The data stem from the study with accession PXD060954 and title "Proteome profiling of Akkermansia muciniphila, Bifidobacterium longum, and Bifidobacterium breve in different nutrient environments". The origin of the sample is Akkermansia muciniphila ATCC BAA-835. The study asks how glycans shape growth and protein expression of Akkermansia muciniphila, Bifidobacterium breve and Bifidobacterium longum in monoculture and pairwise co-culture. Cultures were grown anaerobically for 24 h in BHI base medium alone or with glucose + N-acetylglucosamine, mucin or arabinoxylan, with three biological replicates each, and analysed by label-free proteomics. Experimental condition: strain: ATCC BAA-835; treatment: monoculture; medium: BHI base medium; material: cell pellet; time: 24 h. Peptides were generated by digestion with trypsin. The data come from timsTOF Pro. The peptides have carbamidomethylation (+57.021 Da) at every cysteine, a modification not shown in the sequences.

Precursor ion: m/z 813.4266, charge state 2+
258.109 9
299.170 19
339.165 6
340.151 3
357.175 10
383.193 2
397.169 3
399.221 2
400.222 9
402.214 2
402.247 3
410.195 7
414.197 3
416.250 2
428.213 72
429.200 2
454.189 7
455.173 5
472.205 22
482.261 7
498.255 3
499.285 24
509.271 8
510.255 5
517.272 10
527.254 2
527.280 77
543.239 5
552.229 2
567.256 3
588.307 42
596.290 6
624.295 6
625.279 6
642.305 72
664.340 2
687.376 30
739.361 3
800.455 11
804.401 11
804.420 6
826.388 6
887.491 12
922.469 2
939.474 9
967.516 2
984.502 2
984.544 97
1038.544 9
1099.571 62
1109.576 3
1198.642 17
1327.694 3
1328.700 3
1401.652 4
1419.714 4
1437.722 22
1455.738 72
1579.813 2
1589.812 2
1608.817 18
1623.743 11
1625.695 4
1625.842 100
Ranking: {"GIQEVDPSLVADQVR": "high, 99%"}
Modified residues: none
Theoretical neutral mass: 1624.8420 Da
Precursor mass error: -2.1 ppm
From protein: hydroxymethylpyrimidine kinase (Amuc_0223, B2UMB7)
Protein positions: 46-60
Organism: Akkermansia muciniphila
Observed mass: 1624.839 Da
Residues whose order the peaks leave open: G1-I2, Q13-R15
Assigned peaks:
402.247,y3
517.272,y4
588.307,y5
687.376,y6
800.455,y7
887.491,y8
984.544,y9
1099.571,y10
1198.642,y11
1327.694,y12
664.340,y12++
1455.738,y13
299.170,b3
428.213,b4
527.280,b5
642.305,b6
739.361,b7
826.388,b8
939.474,b9
1038.544,b10
1109.576,b11
967.516,y9-NH3
1437.722,y13-H2O
509.271,b5-H2O
510.255,b5-NH3
624.295,b6-H2O
625.279,b6-NH3
499.285,a5
804.420,precursor-H2O++
1625.842,precursor
258.109,int. QE
339.165,int. QEV-H2O
357.175,int. QEV
399.221,int. LVAD
414.197,int. VADQ
472.205,int. QEVD
1328.700,y12 M+1